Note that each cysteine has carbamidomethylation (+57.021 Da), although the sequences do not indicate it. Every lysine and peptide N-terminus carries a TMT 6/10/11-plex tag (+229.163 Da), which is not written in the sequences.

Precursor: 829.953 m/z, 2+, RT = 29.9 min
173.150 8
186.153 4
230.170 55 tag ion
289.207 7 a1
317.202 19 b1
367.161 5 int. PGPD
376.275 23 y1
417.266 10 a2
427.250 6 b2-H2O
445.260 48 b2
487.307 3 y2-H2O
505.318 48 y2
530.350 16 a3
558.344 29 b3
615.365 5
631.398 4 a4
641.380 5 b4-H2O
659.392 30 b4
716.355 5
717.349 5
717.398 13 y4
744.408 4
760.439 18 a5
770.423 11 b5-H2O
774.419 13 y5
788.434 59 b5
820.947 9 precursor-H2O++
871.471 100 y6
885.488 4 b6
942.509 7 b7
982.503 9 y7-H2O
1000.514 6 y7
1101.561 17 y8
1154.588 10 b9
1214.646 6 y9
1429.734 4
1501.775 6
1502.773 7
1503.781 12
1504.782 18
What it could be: {"SQITEPGPDEK": "99%"}
Intensity explained: 88%
Cleavages seen: 9 of 10
Protein: Protein IMPACT (Impact, Q5GFD9)
Measured neutral mass: 1657.891 Da

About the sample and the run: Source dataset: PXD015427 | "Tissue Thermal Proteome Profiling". Sampled organism(s): Rattus norvegicus. Thermal proteome profiling is applied to tissues from animals dosed with the histone deacetylase inhibitor panobinostat, and to whole blood, to map proteome-wide thermal stability and organ-specific target and off-target engagement. Samples heated across a temperature range are multiplexed with TMT10 labels, so each run holds several temperature points. Cleaved with trypsin. Acquisition details: instrument Q Exactive, fragmentation HCD.